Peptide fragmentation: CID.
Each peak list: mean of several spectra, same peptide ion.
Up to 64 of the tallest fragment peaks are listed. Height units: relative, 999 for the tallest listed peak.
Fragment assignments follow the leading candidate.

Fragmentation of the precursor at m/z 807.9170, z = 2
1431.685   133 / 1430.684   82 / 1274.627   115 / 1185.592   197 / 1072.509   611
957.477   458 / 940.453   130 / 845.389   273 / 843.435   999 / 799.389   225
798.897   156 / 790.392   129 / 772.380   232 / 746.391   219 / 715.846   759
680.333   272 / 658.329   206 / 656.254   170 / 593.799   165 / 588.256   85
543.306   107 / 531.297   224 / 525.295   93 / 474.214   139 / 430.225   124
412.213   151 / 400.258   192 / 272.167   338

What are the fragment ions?
| m/z | ion |
|---|---|
| 272.167 | y(2) +PR |
| 400.258 | y(3) +K |
| 531.297 | y(4) +M |
| 746.391 | y(6) +NT |
| 843.435 | y(7) +P |
| 957.477 | y(8) +N |
| 1072.509 | y(9) +D |
| 1185.592 | y(10) +L |
| 680.333 | y(12)^2 +SS |
| 1430.684 | y(13) +A |
| 715.846 | y(13)^2 |
| 430.225 | b(5) |
| 543.306 | b(6) +L |
| 658.329 | b(7) +D |
| 772.380 | b(8) +N |
| 940.453 | y(8)-17 |
| 412.213 | b(5)-18 |
| 525.295 | b(6)-18 |
| 798.897 | prec-18^2 |
| 799.389 | prec-17^2 |
| 1431.685 | y(13) 13C |

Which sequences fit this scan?
  AIASSLDNPNTMKPR: 0.99

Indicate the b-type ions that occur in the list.
b5, b6, b7 and b8.